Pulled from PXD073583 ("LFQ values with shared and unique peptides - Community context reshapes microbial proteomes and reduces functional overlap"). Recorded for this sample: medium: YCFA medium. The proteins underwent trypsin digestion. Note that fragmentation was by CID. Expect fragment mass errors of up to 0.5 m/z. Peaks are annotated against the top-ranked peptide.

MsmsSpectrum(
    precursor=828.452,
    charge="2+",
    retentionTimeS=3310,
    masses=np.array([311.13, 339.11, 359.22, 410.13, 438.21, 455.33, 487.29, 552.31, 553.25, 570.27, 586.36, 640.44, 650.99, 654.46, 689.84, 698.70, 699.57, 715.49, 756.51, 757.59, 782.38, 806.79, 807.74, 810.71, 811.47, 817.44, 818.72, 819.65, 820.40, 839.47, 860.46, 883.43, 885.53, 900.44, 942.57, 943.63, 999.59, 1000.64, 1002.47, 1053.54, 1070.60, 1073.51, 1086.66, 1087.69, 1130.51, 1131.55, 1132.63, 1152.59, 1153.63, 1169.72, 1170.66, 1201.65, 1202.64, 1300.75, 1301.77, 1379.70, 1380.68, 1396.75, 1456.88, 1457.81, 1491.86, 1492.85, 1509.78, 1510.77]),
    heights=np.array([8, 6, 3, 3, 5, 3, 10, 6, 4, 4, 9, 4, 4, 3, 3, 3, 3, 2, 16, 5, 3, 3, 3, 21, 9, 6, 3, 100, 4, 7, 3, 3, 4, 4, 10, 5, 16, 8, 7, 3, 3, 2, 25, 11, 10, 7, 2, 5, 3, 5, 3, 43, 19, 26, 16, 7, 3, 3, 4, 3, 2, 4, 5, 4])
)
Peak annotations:
359.22 → y3
487.29 → y4
586.36 → y5
699.57 → y6
756.51 → y7
885.53 → y8
942.57 → y9
999.59 → y10
1086.66 → y11
1201.65 → y12
1300.75 → y13
650.99 → y13++
1456.88 → y15
455.33 → b5
570.27 → b6
900.44 → b10
1070.60 → b12
1169.72 → b13
1396.75 → b15
1509.78 → b16
339.11 → b4-NH3
438.21 → b5-NH3
552.31 → b6-H2O
640.44 → b7-NH3
883.43 → b10-NH3
1053.54 → b12-NH3
1152.59 → b13-NH3
1379.70 → b15-NH3
1491.86 → b16-H2O
1492.85 → b16-NH3
819.65 → parent-H2O++
757.59 → y7 M+1
943.63 → y9 M+1
1000.64 → y10 M+1
1087.69 → y11 M+1
1153.63 → b13-NH3 M+1
1170.66 → b13 M+1
1202.64 → y12 M+1
1301.77 → y13 M+1
1380.68 → b15-NH3 M+1
1457.81 → y15 M+1
Rank 1: QAGVVDSGGEGLVQVLK, probability 99%
Modifications: none; Chemical formula: C71H122N20O25; Matched intensity: 78%; Bonds covered: 14 of 16; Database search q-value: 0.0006; Protein: DhaL domain-containing protein (SAMN02745229_02239, A0A1M5ZGR2); Location: 182-198; Taxon: Butyrivibrio fibrisolvens; Observed mass: 1654.889 Da